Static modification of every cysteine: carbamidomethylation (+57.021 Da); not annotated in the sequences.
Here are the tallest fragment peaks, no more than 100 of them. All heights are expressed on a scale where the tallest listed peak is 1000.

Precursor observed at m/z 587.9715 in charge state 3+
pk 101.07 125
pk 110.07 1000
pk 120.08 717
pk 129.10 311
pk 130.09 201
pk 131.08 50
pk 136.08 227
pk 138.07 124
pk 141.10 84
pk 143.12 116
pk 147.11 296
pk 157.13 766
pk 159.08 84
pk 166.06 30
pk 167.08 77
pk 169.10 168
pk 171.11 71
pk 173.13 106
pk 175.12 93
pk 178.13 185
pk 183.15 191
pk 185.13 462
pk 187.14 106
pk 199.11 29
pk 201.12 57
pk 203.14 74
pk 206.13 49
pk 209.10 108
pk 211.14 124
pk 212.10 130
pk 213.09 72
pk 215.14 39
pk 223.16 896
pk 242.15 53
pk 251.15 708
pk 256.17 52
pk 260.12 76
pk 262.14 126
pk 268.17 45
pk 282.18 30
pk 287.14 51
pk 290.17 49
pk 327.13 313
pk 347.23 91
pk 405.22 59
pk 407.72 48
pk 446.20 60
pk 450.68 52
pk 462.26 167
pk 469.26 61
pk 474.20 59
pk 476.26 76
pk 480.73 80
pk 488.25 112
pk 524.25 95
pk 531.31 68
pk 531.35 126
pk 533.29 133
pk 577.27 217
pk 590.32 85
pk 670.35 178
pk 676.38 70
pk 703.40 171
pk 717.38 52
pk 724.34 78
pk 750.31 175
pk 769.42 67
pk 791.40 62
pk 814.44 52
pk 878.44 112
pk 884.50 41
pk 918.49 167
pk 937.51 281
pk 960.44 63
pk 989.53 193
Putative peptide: HLPNDFTPAVHASLDK
Confidence in the match: 99%
Modified residues: none; Intensity explained: 61%; Cleavages seen: 10 of 15; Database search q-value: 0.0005; Neutral mass: 1760.893 Da; Peptide ends: one end was not made by the enzyme; Residues whose order the peaks leave open: H1-L2, P3-D5, P8-A9, S13-L14
Fragment annotation: 110.07 -> immonium H | 223.16 -> a2 | 120.08 -> immonium F | 251.15 -> b2 | 327.13 -> int PND | 129.10 -> y1-H2O | 147.11 -> y1 | 937.51 -> y9 | 577.27 -> b5 | 130.09 -> y1-NH3 | 183.15 -> int LP-CO | 670.35 -> y6 | 169.10 -> int PA | 462.26 -> y4 | 533.29 -> y5 | 212.10 -> int PN | 262.14 -> y2 | 211.14 -> int LP | 143.12 -> int AV-CO | 209.10 -> int HA | 173.13 -> int SL-CO | 159.08 -> int AS | 141.10 -> int PA-CO | 724.34 -> b6 | 476.26 -> int PAVHA | 171.11 -> int AV | 769.42 -> y7 | 469.26 -> y9^2 | 474.20 -> int PNDF | 405.22 -> int PAVH | 201.12 -> int SL | 131.08 -> int AS-CO | 268.17 -> int PAV | 199.11 -> int TP

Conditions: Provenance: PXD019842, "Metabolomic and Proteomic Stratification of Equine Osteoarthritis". Material from Equus caballus was analysed. Recorded for this sample: material: synovial fluid; extract: ProteoMiner depleted. Protease for the digest: trypsin. What were the spectra measured on? Q Exactive.